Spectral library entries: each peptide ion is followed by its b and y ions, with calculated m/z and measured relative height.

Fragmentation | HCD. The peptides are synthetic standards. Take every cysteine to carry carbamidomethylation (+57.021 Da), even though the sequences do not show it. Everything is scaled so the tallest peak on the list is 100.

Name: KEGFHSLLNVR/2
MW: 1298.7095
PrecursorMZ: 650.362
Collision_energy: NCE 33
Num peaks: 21
175.119 100 y1+
258.145 22 b2+
274.187 9 y2+
315.166 5 b3+
388.230 18 y3+
419.748 23 y7++
462.235 14 b4+
501.314 22 y4+
513.772 11 b9++
521.793 13 y9++
586.315 15 y10++
599.294 20 b5+
614.398 28 y5+
701.430 82 y6+
799.410 5 b7+
838.489 51 y7+
912.494 7 b8+
985.558 7 y8+
1026.537 17 b9+
1042.579 19 y9+
1171.622 5 y10+

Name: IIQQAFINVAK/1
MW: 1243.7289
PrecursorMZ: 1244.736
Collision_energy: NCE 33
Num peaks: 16
218.150 15 y2+
227.175 11 b2+
317.218 5 y3+
355.234 30 b3+
431.261 56 y4+
483.293 31 b4+
544.345 55 y5+
554.330 100 b5+
691.414 56 y6+
701.398 91 b6+
762.451 33 y7+
814.482 32 b7+
890.509 17 y8+
928.525 22 b8+
1018.568 11 y9+
1027.594 42 b9+

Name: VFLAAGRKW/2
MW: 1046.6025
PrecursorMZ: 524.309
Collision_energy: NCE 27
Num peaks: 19
205.097 8 y1+
247.144 85 b2+
309.180 3 y5++
333.192 3 y2+
344.698 9 y6++
360.228 26 b3+
401.240 66 y7++
422.264 2 b8++
431.265 13 b4+
474.774 42 y8++
489.293 2 y3+
502.302 3 b5+
546.315 24 y4+
617.352 52 y5+
688.389 99 y6+
715.425 2 b7+
801.473 100 y7+
843.520 8 b8+
948.541 9 y8+

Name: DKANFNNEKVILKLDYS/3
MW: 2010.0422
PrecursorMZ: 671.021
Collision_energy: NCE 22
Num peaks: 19
106.050 13 y1+
244.129 18 b2+
269.113 16 y2+
315.166 7 b3+
531.254 9 b9++
539.829 7 y9++
580.788 35 b10++
625.319 9 y5+
637.330 11 b11++
738.403 15 y6+
791.927 7 y13++
814.462 12 b14++
848.949 26 y14++
851.487 12 y7+
871.975 16 b15++
884.467 100 y15++
933.406 8 b8+
950.556 8 y8+
953.507 13 b16++

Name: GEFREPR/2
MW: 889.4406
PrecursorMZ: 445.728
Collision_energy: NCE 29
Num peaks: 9
175.119 22 y1+
187.071 14 b2+
272.172 77 y2+
279.161 1 y4++
352.696 100 y5++
401.214 11 y3+
490.241 14 b4+
619.283 36 b5+
716.336 6 b6+